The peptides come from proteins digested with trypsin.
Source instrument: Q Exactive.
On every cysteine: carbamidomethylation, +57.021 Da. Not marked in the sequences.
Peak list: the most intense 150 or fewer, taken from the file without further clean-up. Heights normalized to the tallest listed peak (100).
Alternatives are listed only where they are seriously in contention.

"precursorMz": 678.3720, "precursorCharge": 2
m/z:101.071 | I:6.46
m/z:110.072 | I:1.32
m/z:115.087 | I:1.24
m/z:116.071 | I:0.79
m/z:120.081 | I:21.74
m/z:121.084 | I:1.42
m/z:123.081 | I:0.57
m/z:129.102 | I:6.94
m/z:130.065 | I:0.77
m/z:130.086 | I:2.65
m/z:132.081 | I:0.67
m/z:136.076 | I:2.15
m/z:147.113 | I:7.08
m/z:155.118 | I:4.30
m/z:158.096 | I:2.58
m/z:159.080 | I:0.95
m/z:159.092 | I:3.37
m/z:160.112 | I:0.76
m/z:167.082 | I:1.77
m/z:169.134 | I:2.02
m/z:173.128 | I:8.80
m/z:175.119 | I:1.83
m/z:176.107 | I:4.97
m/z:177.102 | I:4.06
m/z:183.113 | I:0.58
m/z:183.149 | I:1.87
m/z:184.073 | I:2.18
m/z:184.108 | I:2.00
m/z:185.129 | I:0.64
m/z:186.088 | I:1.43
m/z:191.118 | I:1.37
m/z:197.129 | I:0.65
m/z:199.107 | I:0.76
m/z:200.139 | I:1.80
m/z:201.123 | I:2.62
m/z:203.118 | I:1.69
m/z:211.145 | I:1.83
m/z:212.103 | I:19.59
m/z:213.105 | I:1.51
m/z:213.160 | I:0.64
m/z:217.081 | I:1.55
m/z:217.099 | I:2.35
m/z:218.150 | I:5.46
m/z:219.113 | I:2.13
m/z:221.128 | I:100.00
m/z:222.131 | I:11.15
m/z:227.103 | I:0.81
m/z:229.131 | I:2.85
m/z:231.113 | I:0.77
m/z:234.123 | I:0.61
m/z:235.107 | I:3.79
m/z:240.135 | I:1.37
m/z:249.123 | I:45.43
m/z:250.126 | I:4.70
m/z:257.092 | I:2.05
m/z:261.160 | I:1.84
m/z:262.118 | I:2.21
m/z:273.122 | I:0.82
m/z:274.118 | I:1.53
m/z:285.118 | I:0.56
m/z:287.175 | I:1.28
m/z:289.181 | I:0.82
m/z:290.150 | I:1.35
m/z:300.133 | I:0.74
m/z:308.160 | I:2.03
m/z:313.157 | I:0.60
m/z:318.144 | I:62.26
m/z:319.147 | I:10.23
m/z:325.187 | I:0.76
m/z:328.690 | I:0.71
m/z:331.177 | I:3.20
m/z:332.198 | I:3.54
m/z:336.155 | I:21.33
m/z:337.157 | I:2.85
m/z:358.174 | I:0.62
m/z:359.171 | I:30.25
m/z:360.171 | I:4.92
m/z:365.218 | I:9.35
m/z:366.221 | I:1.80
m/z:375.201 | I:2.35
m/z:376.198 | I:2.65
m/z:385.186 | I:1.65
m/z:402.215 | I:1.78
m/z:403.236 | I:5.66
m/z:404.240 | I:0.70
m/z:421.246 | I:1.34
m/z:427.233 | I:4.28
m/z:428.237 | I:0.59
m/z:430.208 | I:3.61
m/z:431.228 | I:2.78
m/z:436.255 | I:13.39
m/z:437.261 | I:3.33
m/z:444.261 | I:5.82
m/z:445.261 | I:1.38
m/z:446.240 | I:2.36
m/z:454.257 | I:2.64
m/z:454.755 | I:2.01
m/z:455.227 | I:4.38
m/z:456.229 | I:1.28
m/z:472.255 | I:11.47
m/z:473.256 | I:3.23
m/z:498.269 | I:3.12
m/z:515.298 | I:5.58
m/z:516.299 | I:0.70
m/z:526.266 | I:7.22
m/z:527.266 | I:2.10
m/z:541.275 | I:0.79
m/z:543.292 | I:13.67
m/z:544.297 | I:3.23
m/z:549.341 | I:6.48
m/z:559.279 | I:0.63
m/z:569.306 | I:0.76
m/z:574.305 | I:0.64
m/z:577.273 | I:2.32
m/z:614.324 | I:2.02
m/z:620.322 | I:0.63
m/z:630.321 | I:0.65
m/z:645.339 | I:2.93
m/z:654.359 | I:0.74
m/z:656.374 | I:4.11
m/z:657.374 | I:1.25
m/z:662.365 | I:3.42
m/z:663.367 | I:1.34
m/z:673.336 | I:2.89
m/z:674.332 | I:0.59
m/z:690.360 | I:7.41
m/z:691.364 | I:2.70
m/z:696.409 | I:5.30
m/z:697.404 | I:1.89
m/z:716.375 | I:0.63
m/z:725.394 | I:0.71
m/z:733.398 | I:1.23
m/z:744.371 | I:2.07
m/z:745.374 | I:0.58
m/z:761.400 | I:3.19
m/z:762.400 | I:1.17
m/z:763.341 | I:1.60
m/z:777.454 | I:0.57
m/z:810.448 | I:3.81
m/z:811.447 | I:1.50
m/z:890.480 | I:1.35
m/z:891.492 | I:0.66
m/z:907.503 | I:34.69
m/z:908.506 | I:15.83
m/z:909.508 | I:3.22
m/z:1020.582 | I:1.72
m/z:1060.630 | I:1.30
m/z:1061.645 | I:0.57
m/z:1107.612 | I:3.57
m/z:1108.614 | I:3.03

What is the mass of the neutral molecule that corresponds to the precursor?
Mass (neutral) 1354.729 Da, computed as (m/z − 1.00728) × 2.

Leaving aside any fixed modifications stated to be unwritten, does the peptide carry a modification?
No, none.

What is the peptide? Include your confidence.
TFSIPNFLAFAK, confident, 99%

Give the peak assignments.
147.113  y1
218.150  y2
365.218  y3
436.255  y4
549.341  y5
696.409  y6
810.448  y7
907.503  y8
454.257  y8²⁺
1020.582  y9
1107.612  y10
249.123  b2
336.155  b3
129.102  y1-H2O
130.086  y1-NH3
200.139  y2-H2O
201.123  y2-NH3
890.480  y8-NH3
231.113  b2-H2O
318.144  b3-H2O
431.228  b4-H2O
221.128  a2
308.160  a3
183.149  int IP-CO
184.108  int PN-CO
185.129  int LA
191.118  int AF-CO
211.145  int IP
212.103  int PN
217.099  int FS-H2O
219.113  int AF
234.123  int NF-CO
235.107  int FS
261.160  int FL
262.118  int NF
290.150  int AFA
325.187  int IPN
332.198  int FLA
359.171  int PNF
375.201  int NFL
403.236  int LAFA
446.240  int NFLA
472.255  int IPNF
543.292  int PNFLA
690.360  int PNFLAF
120.081  immonium F
121.084  immonium F M+1
213.105  int PN M+1
222.131  a2 M+1
250.126  b2 M+1
319.147  b3-H2O M+1
337.157  b3 M+1
360.171  int PNF M+1
366.221  y3 M+1
404.240  int LAFA M+1
437.261  y4 M+1
454.755  y8²⁺ M+1
473.256  int IPNF M+1
544.297  int PNFLA M+1
691.364  int PNFLAF M+1
811.447  y7 M+1
908.506  y8 M+1
909.508  y8 M+2
1108.614  y10 M+1

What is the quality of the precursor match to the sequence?
Error +0.7 ppm vs. calculated m/z 678.3715.

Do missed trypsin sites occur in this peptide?
Count: 0.